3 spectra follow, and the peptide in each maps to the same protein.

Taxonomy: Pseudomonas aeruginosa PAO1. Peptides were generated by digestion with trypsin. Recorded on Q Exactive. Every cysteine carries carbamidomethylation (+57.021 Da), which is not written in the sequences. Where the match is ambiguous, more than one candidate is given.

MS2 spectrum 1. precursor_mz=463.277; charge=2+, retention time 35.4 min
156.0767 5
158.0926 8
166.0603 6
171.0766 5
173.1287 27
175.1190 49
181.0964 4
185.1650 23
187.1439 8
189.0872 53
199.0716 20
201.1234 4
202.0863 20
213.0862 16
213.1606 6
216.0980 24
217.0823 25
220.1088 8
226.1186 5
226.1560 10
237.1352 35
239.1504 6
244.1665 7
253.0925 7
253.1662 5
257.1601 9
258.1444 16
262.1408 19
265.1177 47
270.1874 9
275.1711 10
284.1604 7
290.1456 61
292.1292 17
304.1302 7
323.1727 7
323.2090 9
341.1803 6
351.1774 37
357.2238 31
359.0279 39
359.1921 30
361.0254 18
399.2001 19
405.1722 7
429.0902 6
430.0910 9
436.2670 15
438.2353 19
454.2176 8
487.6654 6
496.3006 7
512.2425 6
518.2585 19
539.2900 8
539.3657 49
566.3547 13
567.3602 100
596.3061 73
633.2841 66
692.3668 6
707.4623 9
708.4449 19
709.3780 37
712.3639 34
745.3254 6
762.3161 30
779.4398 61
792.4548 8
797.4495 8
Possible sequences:
1. SLRPLPDK (very high)
Fragment matches:
b5 567.3602
b7 779.4398
a5 539.3657
b3 357.2238
y3 359.1921
a2 173.1287
y2 262.1408
b4-18 436.2670
y3-18 341.1803
b2 201.1234

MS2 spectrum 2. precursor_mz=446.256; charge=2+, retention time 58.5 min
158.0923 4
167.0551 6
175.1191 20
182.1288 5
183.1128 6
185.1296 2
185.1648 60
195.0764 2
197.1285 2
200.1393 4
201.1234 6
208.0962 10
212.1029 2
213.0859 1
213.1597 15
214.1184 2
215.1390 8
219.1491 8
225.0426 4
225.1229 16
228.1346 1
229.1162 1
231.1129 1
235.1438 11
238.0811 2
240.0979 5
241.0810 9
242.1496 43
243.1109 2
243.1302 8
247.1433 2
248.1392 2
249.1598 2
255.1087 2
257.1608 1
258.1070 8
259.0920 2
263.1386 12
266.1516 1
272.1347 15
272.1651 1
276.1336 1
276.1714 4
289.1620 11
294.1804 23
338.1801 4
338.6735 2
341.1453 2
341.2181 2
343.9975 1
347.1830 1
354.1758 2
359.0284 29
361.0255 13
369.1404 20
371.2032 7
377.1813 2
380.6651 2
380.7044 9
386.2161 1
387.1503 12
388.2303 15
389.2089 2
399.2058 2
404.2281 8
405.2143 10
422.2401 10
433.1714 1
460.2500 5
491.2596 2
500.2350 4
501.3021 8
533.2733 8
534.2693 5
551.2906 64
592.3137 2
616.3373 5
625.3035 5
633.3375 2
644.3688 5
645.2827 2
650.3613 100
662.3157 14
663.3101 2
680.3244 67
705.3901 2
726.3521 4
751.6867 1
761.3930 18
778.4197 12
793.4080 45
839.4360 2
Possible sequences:
1. LQVYVNR (very high)
Fragment matches:
y5 650.3613
y4 551.2906
b2 242.1496
y1 175.1191
y6-17 761.3930
b2-17 225.1229
y2-17 272.1347
y3 388.2303
y6 778.4197
y2 289.1620
y3-17 371.2032
y4-17 534.2693
y1-17 158.0923
y5-17 633.3375
b3 341.2181
internal YVN 377.1813

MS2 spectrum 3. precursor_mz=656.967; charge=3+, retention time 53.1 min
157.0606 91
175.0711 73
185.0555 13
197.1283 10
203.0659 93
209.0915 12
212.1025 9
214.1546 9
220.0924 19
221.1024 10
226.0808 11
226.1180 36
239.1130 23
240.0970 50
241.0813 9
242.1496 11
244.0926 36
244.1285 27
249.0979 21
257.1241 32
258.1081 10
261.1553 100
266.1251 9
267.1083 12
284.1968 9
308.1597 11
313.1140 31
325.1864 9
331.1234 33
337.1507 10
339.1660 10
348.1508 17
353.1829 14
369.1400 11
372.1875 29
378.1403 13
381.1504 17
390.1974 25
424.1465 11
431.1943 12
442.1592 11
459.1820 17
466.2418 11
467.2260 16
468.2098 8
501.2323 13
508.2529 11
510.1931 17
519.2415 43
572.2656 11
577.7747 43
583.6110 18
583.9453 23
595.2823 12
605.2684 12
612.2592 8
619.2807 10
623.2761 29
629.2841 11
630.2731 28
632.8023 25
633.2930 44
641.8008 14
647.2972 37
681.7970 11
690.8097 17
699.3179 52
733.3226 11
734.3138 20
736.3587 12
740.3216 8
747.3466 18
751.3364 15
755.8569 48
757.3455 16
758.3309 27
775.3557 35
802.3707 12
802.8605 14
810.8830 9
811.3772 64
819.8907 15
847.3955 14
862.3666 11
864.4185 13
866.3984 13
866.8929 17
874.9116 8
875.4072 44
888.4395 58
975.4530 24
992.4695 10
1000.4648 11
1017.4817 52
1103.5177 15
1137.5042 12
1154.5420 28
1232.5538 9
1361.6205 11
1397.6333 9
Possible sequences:
1. SDQQLDQHELQQEENK (very high)
Fragment matches:
y2 261.1553
b2 203.0659
a2 175.0711
y13-17(2+) 811.3772
y7 888.4395
y8 1017.4817
y11(2+) 699.3179
internal QE-18 240.0970
y12(2+) 755.8569
y10-17(2+) 633.2930
y14-17(2+) 875.4072
y4 519.2415
y9(2+) 577.7747
y5 647.2972
internal DQ 244.0926
y6 775.3557
b3 331.1234
internal QQ 257.1241
b3-18 313.1140
y3-18 372.1875
y5-17 630.2731
y9 1154.5420
y2-17 244.1285
y6-17 758.3309
y10-18(2+) 632.8023
y3 390.1974
internal HE-28 239.1130
internal HE-18 249.0979
y12-17(2+) 747.3466
b4 459.1820
y11-17(2+) 690.8097
internal DQHE 510.1931
internal DQH 381.1504
y6-18 757.3455
y13(2+) 819.8907
y10(2+) 641.8008
y4-18 501.2323
b2-18 185.0555
internal HE 267.1083
y9-17 1137.5042
b4-17 442.1592
y5-18 629.2841
y8-17 1000.4648
internal QHEL 508.2529
b5 572.2656
internal QL 242.1496
internal QE 258.1081
y11 1397.6333
y13-18(2+) 810.8830
internal QL-28 214.1546
internal QH 266.1251
y14-18(2+) 874.9116

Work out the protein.
Lysine--tRNA ligase (lysS, Q9HXU0).

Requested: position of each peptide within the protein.
SDQQLDQHELQQEENK (2-17), LQVYVNR (92-98), SLRPLPDK (145-152).

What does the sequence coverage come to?
6% (31 of 501 residues).